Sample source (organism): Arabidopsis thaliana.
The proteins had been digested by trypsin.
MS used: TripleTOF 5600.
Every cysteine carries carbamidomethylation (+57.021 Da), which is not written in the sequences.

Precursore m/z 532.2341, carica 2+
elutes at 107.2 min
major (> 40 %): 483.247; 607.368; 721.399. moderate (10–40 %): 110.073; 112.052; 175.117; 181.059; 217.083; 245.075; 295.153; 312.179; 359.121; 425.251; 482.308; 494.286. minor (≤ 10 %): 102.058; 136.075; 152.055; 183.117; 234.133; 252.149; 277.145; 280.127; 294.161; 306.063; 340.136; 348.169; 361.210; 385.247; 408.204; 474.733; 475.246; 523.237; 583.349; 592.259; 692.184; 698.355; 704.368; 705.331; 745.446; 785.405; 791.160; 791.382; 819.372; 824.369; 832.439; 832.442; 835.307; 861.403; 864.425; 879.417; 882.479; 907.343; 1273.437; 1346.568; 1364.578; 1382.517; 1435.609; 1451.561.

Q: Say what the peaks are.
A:
precursor-H3PO4(2+) 483.247
y5-H3PO4 607.368
y6-H3PO4 721.399
a2 217.083
y4-H3PO4 494.286
y1 175.117
y2 312.179
b2 245.075
imm. H 110.073
b3 359.121
y2-NH3 295.153
y4 592.259
y5 705.331
y6-H3PO4(2+) 361.210
b7-H3PO4 791.382
precursor-H2O(2+) 523.237
y6 819.372

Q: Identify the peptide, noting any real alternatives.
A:
- DENLS[Phospho]LHR: 0.99

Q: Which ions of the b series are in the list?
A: b2 and b3.

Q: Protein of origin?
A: Uncharacterized protein F14P22.230 (F14P22.230, Q9M2F3), residues 300 to 307 (shared; other genes: 4).

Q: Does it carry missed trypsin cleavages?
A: No, none.

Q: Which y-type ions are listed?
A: y1, y2, y4, y5 and y6.